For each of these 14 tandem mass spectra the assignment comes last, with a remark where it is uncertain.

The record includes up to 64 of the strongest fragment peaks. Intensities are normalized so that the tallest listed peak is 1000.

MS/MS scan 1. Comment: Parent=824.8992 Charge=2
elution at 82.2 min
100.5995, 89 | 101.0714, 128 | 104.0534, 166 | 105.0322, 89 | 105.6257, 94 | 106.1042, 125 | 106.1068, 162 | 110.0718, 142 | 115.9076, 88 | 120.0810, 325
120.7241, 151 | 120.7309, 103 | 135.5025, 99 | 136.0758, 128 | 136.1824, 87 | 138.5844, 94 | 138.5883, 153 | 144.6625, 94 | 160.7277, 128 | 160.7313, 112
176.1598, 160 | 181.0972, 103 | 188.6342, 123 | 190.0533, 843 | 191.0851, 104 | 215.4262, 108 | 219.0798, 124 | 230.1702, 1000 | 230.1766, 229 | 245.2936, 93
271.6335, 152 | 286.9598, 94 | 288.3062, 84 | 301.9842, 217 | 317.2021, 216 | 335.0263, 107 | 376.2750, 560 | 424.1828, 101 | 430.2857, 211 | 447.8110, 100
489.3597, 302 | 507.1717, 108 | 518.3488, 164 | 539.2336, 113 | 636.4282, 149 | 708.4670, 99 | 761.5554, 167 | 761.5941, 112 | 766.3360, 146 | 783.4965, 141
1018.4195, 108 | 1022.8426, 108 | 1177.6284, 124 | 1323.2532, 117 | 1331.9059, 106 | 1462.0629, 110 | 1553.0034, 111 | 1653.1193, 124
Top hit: [+42.0106]-M[+15.9949]MSSDQQFFLK[+229.1629]
Conf.: 0.75
Interpreted peaks: 101.0714 -> immonium Q, 104.0534 -> immonium M, 120.0810 -> immonium F, 190.0533 -> b1, 230.1702 -> cleaved tag, 376.2750 -> y1, 489.3597 -> y2, 636.4282 -> y3, 783.4965 -> y4

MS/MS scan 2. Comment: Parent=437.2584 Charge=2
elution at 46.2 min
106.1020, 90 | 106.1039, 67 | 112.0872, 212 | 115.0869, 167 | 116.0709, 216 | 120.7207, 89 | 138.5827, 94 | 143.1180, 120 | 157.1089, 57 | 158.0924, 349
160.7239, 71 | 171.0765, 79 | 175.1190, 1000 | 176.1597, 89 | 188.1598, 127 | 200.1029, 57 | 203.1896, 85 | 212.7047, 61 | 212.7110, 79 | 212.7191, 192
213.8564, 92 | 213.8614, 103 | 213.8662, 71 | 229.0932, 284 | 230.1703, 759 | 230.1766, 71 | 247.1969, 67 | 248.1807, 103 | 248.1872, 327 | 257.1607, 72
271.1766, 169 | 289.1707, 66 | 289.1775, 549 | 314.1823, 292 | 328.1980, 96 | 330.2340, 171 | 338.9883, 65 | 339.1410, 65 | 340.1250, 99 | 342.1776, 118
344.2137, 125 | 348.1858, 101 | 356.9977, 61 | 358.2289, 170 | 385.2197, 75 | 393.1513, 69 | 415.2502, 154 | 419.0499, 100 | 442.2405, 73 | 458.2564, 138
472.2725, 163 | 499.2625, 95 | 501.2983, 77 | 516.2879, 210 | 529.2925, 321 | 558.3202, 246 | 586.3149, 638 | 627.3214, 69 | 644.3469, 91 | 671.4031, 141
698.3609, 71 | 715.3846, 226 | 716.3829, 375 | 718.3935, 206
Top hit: [+229.1629]-QGGGGIR
Conf.: 0.80
Interpreted peaks: 112.0872 -> immonium R-NH3, 157.1089 -> y1-H2O, 158.0924 -> y1-NH3, 175.1190 -> y1, 229.0932 -> int(GGGG), 230.1703 -> cleaved tag, 271.1766 -> y2-NH3, 328.1980 -> y3-NH3, 330.2340 -> a1, 358.2289 -> b1, 385.2197 -> y4-NH3, 415.2502 -> b2, 442.2405 -> y5-NH3, 472.2725 -> b3, 499.2625 -> y6-NH3, 501.2983 -> a4, 516.2879 -> y6, 529.2925 -> b4, 558.3202 -> a5, 586.3149 -> b5

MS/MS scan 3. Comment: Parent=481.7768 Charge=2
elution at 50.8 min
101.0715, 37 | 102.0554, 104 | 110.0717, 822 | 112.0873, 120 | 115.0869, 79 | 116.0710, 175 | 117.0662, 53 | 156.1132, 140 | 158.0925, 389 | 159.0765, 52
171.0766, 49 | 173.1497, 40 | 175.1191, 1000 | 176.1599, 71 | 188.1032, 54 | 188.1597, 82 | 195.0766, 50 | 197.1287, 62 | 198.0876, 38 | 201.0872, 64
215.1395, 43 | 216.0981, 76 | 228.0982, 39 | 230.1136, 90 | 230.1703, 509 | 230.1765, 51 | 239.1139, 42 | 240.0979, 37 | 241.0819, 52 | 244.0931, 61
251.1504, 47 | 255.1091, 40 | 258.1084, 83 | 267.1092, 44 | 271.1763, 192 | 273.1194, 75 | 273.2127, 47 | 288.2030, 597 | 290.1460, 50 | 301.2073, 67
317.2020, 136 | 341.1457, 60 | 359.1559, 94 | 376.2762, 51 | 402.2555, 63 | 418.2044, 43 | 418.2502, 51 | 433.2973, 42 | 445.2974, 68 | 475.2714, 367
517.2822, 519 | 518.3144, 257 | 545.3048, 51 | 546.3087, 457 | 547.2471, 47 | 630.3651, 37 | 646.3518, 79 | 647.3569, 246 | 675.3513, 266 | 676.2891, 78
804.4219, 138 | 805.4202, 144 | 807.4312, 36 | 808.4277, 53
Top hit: [+229.1629]-SASAEIR
Conf.: 0.55
Interpreted peaks: 102.0554 -> immonium E, 112.0873 -> immonium R-NH3, 158.0925 -> y1-NH3, 175.1191 -> y1, 230.1136 -> int(ASA), 230.1703 -> cleaved tag, 271.1763 -> y2-NH3, 288.2030 -> y2, 317.2020 -> b1, 359.1559 -> int(ASAE), 475.2714 -> b3, 518.3144 -> a4, 546.3087 -> b4, 646.3518 -> y6, 647.3569 -> a5, 675.3513 -> b5

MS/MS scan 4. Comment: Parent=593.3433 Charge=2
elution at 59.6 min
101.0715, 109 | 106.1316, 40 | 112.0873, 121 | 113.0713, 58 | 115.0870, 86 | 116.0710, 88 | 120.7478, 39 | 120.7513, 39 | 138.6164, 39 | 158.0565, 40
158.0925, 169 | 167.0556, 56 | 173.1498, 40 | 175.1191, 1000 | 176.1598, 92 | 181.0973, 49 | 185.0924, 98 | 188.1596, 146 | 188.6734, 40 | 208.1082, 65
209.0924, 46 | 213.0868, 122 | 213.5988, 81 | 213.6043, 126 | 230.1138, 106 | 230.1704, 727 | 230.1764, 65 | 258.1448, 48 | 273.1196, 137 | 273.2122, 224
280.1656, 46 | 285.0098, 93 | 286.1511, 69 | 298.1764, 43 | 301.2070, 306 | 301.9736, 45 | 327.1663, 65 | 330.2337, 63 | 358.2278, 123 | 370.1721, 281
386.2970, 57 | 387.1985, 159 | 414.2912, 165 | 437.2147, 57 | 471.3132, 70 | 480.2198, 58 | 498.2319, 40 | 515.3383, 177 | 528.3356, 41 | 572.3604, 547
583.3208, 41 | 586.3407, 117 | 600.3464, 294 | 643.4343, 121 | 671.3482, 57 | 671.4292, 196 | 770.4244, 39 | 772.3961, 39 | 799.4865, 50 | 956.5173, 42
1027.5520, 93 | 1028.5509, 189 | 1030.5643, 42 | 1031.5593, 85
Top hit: [+229.1629]-AITSAPGSPR
Conf.: 0.35
Interpreted peaks: 112.0873 -> immonium R-NH3, 158.0925 -> y1-NH3, 175.1191 -> y1, 230.1704 -> cleaved tag, 273.2122 -> a1, 301.2070 -> b1, 386.2970 -> a2, 414.2912 -> b2, 515.3383 -> b3, 671.3482 -> y7, 772.3961 -> y8

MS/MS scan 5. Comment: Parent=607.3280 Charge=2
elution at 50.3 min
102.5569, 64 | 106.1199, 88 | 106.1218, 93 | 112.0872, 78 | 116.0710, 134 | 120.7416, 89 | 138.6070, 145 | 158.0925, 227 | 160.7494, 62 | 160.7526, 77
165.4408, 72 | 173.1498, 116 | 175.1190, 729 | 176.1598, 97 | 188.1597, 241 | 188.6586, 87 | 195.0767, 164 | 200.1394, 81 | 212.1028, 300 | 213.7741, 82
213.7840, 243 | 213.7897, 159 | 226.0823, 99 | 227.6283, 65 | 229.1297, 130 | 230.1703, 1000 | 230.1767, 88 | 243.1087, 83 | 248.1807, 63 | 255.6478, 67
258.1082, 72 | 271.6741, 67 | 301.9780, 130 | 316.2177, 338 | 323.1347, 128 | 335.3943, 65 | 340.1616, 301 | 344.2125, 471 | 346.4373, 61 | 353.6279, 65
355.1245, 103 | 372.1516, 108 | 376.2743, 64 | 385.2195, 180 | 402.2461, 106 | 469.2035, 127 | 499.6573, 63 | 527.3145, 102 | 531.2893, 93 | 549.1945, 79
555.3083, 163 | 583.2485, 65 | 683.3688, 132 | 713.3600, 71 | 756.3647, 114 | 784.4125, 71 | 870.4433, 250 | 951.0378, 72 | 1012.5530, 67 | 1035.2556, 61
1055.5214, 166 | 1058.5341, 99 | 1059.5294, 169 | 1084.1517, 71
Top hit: [+229.1629]-NPNQENLR
Conf.: 0.65
Interpreted peaks: 112.0872 -> immonium R-NH3, 158.0925 -> y1-NH3, 175.1190 -> y1, 230.1703 -> cleaved tag, 316.2177 -> a1, 340.1616 -> int(PNQ), 344.2125 -> b1, 372.1516 -> int(NQE), 385.2195 -> y3-NH3, 402.2461 -> y3, 469.2035 -> int(PNQE), 527.3145 -> a3, 531.2893 -> y4, 555.3083 -> b3, 583.2485 -> int(PNQEN), 683.3688 -> b4, 756.3647 -> y6-NH3, 870.4433 -> y7

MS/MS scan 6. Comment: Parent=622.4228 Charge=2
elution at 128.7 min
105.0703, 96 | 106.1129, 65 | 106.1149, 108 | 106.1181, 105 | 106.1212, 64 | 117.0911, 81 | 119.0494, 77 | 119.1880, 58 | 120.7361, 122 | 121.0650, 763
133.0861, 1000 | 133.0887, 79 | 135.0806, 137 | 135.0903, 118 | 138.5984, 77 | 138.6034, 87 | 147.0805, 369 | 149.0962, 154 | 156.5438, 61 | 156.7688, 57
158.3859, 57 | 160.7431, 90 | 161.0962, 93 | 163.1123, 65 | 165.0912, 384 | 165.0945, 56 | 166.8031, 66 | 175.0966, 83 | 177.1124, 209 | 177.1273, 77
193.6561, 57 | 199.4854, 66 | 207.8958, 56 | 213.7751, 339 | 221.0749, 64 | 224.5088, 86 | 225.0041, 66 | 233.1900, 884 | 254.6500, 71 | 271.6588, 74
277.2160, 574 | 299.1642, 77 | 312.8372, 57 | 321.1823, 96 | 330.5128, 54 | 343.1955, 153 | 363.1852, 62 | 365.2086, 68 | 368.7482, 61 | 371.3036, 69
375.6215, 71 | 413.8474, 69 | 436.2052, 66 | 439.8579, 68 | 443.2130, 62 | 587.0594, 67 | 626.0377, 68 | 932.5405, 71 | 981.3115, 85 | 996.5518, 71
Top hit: no reliable match

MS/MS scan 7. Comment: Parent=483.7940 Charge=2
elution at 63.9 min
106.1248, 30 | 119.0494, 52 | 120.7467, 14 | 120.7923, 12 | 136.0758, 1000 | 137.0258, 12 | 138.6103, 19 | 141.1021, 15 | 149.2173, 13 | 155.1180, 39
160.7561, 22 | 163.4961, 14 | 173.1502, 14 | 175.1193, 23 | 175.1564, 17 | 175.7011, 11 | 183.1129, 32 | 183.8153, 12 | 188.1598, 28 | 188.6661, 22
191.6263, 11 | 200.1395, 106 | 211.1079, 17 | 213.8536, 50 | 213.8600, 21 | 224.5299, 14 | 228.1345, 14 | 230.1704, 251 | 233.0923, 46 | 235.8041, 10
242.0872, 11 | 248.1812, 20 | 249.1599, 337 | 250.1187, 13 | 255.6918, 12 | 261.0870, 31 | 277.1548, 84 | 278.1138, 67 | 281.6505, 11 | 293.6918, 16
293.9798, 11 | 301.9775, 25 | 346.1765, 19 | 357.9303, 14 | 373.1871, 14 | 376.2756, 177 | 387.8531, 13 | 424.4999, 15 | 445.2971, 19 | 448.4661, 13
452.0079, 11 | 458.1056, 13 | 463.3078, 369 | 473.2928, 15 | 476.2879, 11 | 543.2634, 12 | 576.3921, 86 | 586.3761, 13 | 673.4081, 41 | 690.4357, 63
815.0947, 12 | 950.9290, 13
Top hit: unidentified

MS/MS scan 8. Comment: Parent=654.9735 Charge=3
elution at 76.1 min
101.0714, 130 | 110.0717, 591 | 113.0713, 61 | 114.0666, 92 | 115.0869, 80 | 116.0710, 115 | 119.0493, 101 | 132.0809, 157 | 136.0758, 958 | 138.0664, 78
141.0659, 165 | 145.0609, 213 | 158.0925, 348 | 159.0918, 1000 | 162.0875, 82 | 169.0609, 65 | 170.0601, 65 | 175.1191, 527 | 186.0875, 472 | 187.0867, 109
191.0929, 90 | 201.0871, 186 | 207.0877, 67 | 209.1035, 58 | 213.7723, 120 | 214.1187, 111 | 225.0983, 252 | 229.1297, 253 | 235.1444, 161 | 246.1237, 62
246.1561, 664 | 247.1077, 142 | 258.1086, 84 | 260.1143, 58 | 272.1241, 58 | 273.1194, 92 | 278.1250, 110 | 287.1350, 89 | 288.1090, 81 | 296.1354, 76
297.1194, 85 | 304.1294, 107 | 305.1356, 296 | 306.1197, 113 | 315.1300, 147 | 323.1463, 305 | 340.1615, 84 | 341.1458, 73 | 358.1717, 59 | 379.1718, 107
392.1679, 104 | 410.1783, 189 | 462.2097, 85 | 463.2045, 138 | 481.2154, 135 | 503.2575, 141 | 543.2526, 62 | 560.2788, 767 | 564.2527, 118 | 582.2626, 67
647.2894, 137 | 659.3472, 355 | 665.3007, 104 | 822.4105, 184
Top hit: no peptide assigned

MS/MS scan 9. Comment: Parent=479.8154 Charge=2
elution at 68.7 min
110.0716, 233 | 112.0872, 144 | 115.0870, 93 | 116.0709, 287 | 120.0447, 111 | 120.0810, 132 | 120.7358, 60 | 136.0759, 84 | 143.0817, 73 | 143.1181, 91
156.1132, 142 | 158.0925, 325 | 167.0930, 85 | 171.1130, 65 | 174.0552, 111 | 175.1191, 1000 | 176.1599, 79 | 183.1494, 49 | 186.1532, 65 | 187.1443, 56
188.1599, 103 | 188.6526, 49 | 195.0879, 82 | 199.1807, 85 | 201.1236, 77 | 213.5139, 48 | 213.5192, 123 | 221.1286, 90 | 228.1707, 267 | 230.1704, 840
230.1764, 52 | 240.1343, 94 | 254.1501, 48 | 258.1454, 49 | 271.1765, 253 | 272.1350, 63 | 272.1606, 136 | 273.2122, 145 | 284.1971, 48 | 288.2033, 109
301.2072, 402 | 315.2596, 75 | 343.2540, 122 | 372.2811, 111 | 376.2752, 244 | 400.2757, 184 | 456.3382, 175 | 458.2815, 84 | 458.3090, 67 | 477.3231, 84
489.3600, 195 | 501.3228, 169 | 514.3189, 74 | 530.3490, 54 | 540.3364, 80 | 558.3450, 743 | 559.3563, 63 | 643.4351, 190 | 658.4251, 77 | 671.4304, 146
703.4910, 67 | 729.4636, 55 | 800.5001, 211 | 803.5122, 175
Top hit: [+229.1629]-AVTGILR
Conf.: 0.85
Mods: a TMT 6/10/11-plex tag on the N-terminus
Interpreted peaks: 112.0872 -> immonium R-NH3, 158.0925 -> y1-NH3, 175.1191 -> y1, 230.1704 -> cleaved tag, 240.1343 -> int(VTG-H2O), 254.1501 -> int(TGI-H2O), 258.1454 -> int(VTG), 271.1765 -> y2-NH3, 272.1606 -> int(TGI), 273.2122 -> a1, 284.1971 -> int(GIL), 288.2033 -> y2, 301.2072 -> b1, 372.2811 -> a2, 400.2757 -> b2, 458.3090 -> y4, 501.3228 -> b3, 530.3490 -> a4, 540.3364 -> b4-H2O, 558.3450 -> b4, 559.3563 -> y5, 643.4351 -> a5, 658.4251 -> y6, 671.4304 -> b5

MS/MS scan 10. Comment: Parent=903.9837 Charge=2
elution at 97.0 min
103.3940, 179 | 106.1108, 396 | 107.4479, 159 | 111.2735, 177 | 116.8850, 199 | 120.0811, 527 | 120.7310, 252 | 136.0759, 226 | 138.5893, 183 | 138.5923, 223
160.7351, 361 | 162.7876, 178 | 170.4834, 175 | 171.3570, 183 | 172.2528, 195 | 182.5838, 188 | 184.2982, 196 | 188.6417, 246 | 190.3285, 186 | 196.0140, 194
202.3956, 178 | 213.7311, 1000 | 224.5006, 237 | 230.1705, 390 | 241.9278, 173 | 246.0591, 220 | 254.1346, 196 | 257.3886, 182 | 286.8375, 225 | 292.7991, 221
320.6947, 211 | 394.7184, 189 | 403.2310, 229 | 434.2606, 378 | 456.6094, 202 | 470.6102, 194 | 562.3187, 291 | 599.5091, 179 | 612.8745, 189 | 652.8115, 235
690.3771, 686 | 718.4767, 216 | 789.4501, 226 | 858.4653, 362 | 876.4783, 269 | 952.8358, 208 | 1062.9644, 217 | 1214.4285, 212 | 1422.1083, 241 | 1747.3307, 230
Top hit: no confident match

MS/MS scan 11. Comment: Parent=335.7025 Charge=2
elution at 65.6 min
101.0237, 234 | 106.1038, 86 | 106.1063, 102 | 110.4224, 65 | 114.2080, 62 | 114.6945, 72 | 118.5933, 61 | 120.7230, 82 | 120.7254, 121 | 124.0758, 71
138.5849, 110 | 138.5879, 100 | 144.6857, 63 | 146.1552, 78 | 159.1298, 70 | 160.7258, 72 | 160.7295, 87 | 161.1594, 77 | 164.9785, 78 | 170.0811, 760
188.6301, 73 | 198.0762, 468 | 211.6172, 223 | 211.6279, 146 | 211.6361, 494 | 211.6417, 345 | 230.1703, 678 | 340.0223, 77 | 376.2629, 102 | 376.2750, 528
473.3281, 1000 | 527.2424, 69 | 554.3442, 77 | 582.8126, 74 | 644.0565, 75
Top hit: no confident match

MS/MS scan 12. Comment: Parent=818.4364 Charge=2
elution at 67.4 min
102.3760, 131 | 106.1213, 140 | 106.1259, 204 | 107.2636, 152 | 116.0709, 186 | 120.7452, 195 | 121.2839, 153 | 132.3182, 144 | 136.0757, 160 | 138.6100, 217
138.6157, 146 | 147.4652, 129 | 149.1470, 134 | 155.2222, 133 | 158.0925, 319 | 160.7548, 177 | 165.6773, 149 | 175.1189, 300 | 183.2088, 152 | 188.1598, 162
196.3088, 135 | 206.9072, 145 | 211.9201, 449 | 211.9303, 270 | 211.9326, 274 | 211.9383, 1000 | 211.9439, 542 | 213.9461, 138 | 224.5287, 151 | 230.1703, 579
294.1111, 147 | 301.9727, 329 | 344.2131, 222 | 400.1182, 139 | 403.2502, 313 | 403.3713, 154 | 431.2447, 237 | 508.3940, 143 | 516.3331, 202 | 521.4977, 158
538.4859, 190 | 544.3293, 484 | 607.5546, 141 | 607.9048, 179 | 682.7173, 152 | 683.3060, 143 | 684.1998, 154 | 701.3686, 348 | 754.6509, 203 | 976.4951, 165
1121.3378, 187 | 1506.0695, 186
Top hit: [+229.1629]-NSIIYDGANGVGAR
Conf.: 0.70
Interpreted peaks: 136.0757 -> immonium Y, 158.0925 -> y1-NH3, 175.1189 -> y1, 230.1703 -> cleaved tag, 344.2131 -> b1, 403.2502 -> a2, 431.2447 -> b2, 516.3331 -> a3, 544.3293 -> b3, 701.3686 -> y8

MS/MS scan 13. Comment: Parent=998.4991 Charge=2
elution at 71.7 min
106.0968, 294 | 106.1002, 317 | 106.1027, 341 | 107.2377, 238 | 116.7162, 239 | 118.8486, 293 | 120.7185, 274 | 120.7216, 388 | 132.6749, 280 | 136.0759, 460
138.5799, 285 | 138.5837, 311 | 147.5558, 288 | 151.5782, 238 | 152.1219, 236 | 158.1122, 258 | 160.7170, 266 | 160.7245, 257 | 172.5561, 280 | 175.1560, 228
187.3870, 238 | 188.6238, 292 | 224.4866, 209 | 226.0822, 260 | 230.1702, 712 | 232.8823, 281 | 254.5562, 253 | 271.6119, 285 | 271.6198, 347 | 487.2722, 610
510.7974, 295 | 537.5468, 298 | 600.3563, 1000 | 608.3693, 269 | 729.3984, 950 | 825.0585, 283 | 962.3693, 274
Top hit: no confident match

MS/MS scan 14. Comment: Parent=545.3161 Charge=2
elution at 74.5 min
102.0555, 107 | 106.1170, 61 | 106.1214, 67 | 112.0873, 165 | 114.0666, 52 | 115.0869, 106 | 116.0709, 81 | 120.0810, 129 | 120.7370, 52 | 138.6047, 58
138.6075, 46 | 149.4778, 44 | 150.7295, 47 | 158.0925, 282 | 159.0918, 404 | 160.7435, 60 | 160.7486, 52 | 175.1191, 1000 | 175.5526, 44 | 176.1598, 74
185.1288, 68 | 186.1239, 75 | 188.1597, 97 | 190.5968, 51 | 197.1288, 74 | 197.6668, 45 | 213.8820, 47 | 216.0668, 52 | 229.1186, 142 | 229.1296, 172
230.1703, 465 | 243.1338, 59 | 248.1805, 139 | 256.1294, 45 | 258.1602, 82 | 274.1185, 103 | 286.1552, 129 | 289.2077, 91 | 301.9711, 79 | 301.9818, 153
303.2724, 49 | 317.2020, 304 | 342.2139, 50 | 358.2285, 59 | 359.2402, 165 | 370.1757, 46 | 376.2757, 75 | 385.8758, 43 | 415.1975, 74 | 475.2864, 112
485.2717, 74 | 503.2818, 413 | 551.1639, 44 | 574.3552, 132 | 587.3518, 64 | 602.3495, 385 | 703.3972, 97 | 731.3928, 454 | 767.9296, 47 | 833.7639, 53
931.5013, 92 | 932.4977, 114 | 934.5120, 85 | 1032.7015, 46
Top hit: no peptide assigned

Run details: This one is from Drosophila melanogaster. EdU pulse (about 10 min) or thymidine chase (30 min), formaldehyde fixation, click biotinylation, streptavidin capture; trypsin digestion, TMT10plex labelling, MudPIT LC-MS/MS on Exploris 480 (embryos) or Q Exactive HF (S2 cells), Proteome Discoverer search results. The proteins underwent trypsin digestion. Ions fragmented via HCD.